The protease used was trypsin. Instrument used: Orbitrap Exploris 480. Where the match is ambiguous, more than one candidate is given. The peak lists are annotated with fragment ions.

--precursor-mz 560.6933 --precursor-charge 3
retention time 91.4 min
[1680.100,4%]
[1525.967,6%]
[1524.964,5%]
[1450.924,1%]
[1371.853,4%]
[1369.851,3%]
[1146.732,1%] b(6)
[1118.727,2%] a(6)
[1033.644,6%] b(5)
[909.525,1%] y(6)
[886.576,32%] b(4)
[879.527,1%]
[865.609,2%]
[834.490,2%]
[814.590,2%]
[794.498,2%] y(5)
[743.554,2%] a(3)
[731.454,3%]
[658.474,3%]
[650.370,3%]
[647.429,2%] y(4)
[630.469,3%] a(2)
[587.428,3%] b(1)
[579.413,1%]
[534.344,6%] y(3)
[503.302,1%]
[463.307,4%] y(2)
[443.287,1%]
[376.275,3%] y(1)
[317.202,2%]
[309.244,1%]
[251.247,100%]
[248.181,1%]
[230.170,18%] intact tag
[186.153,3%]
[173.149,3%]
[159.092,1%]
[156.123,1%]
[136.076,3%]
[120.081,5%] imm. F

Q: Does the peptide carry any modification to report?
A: Yes. The peptide carries the following: a TMT 6/10/11-plex tag on the N-terminus, a TMT 6/10/11-plex tag on K1 and a TMT 6/10/11-plex tag on K9.

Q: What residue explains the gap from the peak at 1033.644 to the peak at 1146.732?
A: Here the gap is 113.088, a match for leucine or isoleucine (L/I) with its residue mass of 113.084.

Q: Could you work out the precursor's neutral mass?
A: The neutral mass is 1679.058 Da, from (m/z − 1.00728) × 3.

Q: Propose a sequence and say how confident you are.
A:
- [TMT6plex]-K[TMT6plex]ALDFIASK[TMT6plex]: 99%

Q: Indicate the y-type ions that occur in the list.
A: y1, y2, y3, y4, y5 and y6.

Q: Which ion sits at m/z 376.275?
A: m/z 376.275 is y(1): the last residue (K), charge 1+.

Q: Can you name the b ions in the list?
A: b1, b4, b5 and b6.